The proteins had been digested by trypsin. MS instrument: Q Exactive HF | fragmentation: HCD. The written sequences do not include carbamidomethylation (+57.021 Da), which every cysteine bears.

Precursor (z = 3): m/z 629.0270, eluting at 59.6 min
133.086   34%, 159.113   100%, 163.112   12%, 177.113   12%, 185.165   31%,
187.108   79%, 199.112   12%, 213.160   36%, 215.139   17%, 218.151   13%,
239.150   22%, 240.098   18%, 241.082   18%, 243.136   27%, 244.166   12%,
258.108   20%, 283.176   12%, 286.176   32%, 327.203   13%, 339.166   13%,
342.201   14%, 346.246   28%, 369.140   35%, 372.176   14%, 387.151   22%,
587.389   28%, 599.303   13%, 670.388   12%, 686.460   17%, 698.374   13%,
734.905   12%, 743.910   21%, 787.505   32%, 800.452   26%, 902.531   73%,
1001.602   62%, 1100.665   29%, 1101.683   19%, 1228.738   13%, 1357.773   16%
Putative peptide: SVVLEEQVVDTVLQKAK (almost certain)
Elemental formula: C83H145N21O28
Theoretical neutral mass: 1884.0568 Da
Neutral mass: 1884.059 Da
Explained peaks: 218.151 = y2+; 346.246 = y3+; 587.389 = y5+; 686.460 = y6+; 787.505 = y7+; 902.531 = y8+; 1001.602 = y9+; 1100.665 = y10+; 1228.738 = y11+; 1357.773 = y12+; 743.910 = y13++; 800.452 = y14++; 187.108 = b2+; 286.176 = b3+; 670.388 = y12-H2O++; 734.905 = y13-H2O++; 159.113 = a2+; 185.165 = int VL-CO; 213.160 = int VL; 215.139 = int LE-CO; 240.098 = int EQ-H2O; 243.136 = int LE; 258.108 = int EQ; 327.203 = int QVV; 342.201 = int VLE; 369.140 = int EEQ-H2O; 372.176 = int LEE; 387.151 = int EEQ